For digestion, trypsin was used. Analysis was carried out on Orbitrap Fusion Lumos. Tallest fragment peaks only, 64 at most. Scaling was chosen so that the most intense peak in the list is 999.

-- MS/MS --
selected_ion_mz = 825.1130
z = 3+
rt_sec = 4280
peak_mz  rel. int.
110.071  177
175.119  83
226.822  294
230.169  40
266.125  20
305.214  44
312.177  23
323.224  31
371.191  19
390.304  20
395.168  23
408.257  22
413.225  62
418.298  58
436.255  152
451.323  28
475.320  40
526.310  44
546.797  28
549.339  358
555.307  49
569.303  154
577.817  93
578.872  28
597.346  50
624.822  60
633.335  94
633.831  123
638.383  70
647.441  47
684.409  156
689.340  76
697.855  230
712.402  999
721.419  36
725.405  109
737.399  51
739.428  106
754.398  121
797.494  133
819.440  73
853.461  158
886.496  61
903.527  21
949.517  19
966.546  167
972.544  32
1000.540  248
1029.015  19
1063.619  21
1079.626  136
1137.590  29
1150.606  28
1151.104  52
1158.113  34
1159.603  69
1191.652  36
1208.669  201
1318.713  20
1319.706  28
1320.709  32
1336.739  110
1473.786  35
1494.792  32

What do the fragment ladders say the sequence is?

Precursor (3+) at m/z 825.1130: neutral mass 2472.317 Da.

y ladder (C-terminus first), start = water + proton (19.018):
y1 175.119: +156.101 = R
y2 312.177: +137.058 = H
y3 413.225: +101.048 = T
y4 526.310: +113.085 = L/I
y5 597.346: +71.036 = A
y6 725.405: +128.059 = Q
y7 853.461: +128.056 = Q
y8 966.546: +113.085 = L/I
y9 1079.626: +113.080 = L/I
y10 1208.669: +129.043 = E
y11 1336.739: +128.070 = Q
y12 1473.786: +137.047 = H
Step from the last y ion to MH+: 999.54 = an unread stretch

Series: b; read from: N-terminus; start: a proton (1.007):
b1 418.298: +417.291 = L/I with the terminal +304.21
b2 475.320: +57.022 = G
b3 638.383: +163.063 = Y
b4 739.428: +101.045 = T
b5 886.496: +147.068 = F
b6 1000.540: +114.044 = N
b7 1137.590: +137.050 = H

The sequence assigned to this spectrum is [+304.2071]-LGYTFNHQELLQQALTHR, and its computed mass is 2472.320 Da. Telling L from I takes more than these masses.

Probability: 0.99
Labelled peaks:
110.071 → H immonium
175.119 → y_1+
266.125 → internal-HQ
305.214 → intact tag
312.177 → y_2+
371.191 → internal-QEL
390.304 → a_1+
395.168 → internal-HQE
413.225 → y_3+
418.298 → b_1+
475.320 → b_2+
526.310 → y_4+
569.303 → b_7++
597.346 → y_5+
624.822 → b_8-NH3++
633.335 → b_8++
633.831 → b_8++ iso1
638.383 → b_3+
689.340 → b_9-NH3++
697.855 → b_9++
721.419 → b_4-H2O+
725.405 → y_6+
737.399 → y_12++
739.428 → b_4+
754.398 → b_10++
819.440 → p-NH3+++
853.461 → y_7+
886.496 → b_5+
949.517 → y_8-NH3+
966.546 → y_8+
972.544 → a_6+
1000.540 → b_6+
1079.626 → y_9+
1137.590 → b_7+
1191.652 → y_10-NH3+
1208.669 → y_10+
1318.713 → y_11-H2O+
1319.706 → y_11-NH3+
1320.709 → y_11-NH3+ iso1
1336.739 → y_11+
1473.786 → y_12+